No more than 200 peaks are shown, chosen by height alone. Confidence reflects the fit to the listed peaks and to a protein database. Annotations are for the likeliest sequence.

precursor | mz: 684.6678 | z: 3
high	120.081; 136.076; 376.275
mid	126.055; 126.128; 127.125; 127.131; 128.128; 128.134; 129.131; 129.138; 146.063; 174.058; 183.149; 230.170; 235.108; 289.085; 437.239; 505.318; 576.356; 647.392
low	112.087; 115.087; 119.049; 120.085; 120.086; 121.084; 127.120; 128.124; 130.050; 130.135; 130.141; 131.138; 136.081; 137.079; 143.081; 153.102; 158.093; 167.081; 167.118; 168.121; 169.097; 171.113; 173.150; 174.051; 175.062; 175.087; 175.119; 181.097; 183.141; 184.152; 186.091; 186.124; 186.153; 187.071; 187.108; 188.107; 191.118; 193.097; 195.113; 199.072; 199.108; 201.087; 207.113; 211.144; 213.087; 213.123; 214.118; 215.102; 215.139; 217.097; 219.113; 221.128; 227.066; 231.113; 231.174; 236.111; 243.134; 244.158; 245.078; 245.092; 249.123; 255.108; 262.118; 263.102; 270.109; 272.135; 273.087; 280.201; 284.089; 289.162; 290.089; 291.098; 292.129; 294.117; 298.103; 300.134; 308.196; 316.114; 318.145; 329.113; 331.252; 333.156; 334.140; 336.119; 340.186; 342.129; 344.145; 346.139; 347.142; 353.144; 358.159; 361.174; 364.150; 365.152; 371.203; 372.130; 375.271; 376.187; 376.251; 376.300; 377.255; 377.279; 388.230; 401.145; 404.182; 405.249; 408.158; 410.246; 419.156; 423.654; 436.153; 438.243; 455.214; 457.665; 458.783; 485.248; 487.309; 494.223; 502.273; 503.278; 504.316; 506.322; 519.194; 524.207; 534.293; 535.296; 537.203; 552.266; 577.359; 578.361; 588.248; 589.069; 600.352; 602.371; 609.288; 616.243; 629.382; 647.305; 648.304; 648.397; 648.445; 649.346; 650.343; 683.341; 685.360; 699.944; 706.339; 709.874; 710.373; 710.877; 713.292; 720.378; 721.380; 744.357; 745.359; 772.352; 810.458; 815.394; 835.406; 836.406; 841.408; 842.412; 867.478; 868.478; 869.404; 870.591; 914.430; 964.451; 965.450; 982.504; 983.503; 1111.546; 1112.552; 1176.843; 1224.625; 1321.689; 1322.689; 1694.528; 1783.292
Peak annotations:
mz,ion
120.081,Imm-F
376.275,y1
136.076,Imm-Y
235.108,internal YA
576.356,y3
174.058,b1
505.318,y2
289.085,b2
230.170,tag ion
127.131,reporter
127.125,reporter
647.392,y4
128.128,reporter
183.149,internal PI-CO
126.128,reporter
146.063,a1
128.134,reporter
129.131,reporter
129.138,reporter
437.239,internal PPIE
249.123,internal FT
195.113,internal PP
867.478,y6
263.102,internal DF
552.266,internal PPIED
121.084,Imm-F isotope
364.150,internal DFT
131.138,reporter
346.139,internal DFT-H2O
130.135,reporter
211.144,internal PI
577.359,y3 isotope
1111.546,y8
130.141,reporter
405.249,internal PPPI
506.322,y2 isotope
709.874,y11²⁺
308.196,internal PPI
648.397,y4 isotope
245.078,internal ED
408.158,a3
167.118,internal PP-CO
487.309,y2-H2O
340.186,internal PIE
534.293,internal PPPIE
455.214,internal PIED
982.504,y7
1322.689,y10 isotope
227.066,internal ED-H2O
710.373,y11²⁺ isotope
377.279,y1 isotope
243.134,internal IE
868.478,y6 isotope
171.113,internal TP-CO
236.111,internal YA isotope
221.128,internal FT-CO
1321.689,y10
215.139,internal IE-CO
290.089,b2 isotope
710.877,y11²⁺ 2nd isotope
537.203,b4
1112.552,y8 isotope
115.087,internal AA-CO
609.288,internal PPIEDG
436.153,b3
810.458,y5
358.159,internal IED
175.062,b1 isotope
983.503,y7 isotope
137.079,Imm-Y isotope
199.108,internal TP
143.081,internal AA
365.152,internal DFT isotope
184.152,internal PI-CO isotope
519.194,b4-H2O
181.097,internal TP-H2O
438.243,internal PPIE isotope
616.243,b5-H2O
231.174,tag ion isotope
578.361,y3 2nd isotope
1224.625,y9
535.296,internal PPPIE isotope
244.158,y2-H2O²⁺
128.124,reporter
713.292,b6-H2O
292.129,internal GYA
127.120,reporter
231.113,internal FT-H2O
201.087,internal AE
629.382,y4-H2O
207.113,internal YA-CO
347.142,internal DFT-H2O isotope
336.119,internal DGY
168.121,internal PP-CO isotope
Candidate peptides:
  (ac)-MDFTPPPIEDGYAAEK(tmt) [near certain]
Modifications: acetylation on the N-terminus and a TMT 6/10/11-plex tag on K16
Elemental formula: C90[13C]4H139N18[15N]O30S
Calculated monoisotopic mass: 2050.9760 Da
Backbone bonds with an ion: 15 of 15
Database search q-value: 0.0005
Source protein: Inosine-5'-monophosphate dehydrogenase (KIW84_032991, A0A9D4XX99)
Protein's organism: Pisum sativum
Precursor neutral mass: 2050.982 Da
Order not fixed by the main ion series: none

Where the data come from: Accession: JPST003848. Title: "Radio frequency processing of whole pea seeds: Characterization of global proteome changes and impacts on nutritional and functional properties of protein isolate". Species of origin: Lathyrus oleraceus subsp. oleraceus. The sample: material: seed protein isolate. Cleaved with trypsin. Setup: Q Exactive, HCD.